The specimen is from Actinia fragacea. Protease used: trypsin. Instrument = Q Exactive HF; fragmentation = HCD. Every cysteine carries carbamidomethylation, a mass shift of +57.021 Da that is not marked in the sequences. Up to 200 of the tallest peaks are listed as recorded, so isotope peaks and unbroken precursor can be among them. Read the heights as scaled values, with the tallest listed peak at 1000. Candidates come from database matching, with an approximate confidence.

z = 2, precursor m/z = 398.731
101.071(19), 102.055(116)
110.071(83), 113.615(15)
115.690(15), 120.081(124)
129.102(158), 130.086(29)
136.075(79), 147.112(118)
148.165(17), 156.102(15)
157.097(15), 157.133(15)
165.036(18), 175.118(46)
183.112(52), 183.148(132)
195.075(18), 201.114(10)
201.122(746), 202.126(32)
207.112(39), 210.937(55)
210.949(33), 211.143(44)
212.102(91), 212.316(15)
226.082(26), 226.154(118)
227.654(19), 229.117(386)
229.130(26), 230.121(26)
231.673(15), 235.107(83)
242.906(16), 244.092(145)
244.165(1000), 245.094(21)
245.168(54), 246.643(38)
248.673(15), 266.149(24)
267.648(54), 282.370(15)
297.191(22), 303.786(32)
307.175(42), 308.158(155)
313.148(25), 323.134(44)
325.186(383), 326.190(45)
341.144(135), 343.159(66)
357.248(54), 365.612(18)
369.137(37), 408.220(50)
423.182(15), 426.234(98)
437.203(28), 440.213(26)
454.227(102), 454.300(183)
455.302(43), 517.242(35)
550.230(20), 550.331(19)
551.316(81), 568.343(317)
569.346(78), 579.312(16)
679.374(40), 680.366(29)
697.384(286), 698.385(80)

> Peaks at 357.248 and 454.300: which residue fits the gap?
The gap equals 97.052 and corresponds to proline (P), which has a residue mass of 97.053.

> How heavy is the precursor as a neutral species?
The value is 795.447 Da, the product of (m/z − 1.00728) and 2.

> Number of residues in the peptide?
Residue count: 7.

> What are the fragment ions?
| m/z | ion |
|---|---|
| 102.055 | E immonium |
| 129.102 | y1-H2O |
| 130.086 | y1-NH3 |
| 147.112 | y1 |
| 183.148 | int PI-CO |
| 201.122 | a2 |
| 202.126 | a2 M+1 |
| 211.143 | int PI |
| 212.102 | int NP |
| 226.082 | int EN-H2O |
| 226.154 | y2-H2O |
| 227.654 | y4^2 |
| 229.117 | b2 |
| 230.121 | b2 M+1 |
| 244.092 | int EN |
| 244.165 | y2 |
| 245.094 | int EN M+1 |
| 245.168 | y2 M+1 |
| 323.134 | int ENP-H2O |
| 325.186 | int NPI |
| 326.190 | int NPI M+1 |
| 341.144 | int ENP |
| 343.159 | b3 |
| 357.248 | y3 |
| 423.182 | b4-NH3 |
| 440.213 | b4 |
| 454.227 | int ENPI |
| 454.300 | y4 |
| 455.302 | y4 M+1 |
| 551.316 | y5-NH3 |
| 568.343 | y5 |
| 569.346 | y5 M+1 |
| 679.374 | y6-H2O |
| 697.384 | y6 |
| 698.385 | y6 M+1 |

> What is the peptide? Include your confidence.
VENPIPK, probability 0.99

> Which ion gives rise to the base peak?
That peak, m/z 244.165, is y2: the last 2 residues (PK), charge 1+.

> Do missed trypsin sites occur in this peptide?
Missed sites: 0.

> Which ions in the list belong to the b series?
b2, b3 and b4.

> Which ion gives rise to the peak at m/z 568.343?
The identity of the m/z 568.343 peak is y5: the last 5 residues (NPIPK), charge 1+.